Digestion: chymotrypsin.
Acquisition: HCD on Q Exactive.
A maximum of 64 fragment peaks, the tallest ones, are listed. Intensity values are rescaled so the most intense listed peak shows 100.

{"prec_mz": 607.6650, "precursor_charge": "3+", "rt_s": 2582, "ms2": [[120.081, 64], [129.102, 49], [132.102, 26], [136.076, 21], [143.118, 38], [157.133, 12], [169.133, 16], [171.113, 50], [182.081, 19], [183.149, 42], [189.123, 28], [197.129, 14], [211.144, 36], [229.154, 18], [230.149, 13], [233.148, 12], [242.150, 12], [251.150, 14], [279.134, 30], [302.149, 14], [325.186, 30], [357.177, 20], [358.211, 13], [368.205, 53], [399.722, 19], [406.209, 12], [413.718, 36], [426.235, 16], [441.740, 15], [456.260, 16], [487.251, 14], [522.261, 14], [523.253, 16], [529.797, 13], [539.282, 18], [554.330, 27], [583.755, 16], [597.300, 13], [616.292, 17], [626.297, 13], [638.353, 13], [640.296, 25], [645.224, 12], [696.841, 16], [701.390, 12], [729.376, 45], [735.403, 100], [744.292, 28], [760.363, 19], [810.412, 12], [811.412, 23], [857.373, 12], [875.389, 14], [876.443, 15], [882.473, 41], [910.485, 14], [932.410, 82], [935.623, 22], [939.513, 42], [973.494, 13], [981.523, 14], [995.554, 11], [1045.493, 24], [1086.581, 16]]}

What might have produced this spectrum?
  KKDEDIPLFPVQTKY, 0.99

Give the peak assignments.
- imm(F), 120.081
- b2^2, 129.102
- imm(Y), 136.076
- y1, 182.081
- int PVQ, 325.186
- int PLF, 358.211
- y6^2, 368.205
- b7^2, 413.718
- int PVQT, 426.235
- y7^2, 441.740
- y4-17, 522.261
- y4, 539.282
- int PLFPV, 554.330
- b5, 616.292
- y5, 638.353
- b6, 729.376
- y6, 735.403
- y7, 882.473
- b8, 939.513
- y8, 995.554
- b9, 1086.581

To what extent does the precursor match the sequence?
Against the calculated m/z of 607.6646, the error is +0.6 ppm.

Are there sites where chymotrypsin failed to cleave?
Yes, 1: after L8.

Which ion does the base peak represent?
m/z: 735.403 | Ion: y6 | Description: the last 6 residues (PVQTKY), charge 1+

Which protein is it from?
ATP-dependent RNA helicase DDX24 (DDX24, Q9GZR7), residues 707 to 721.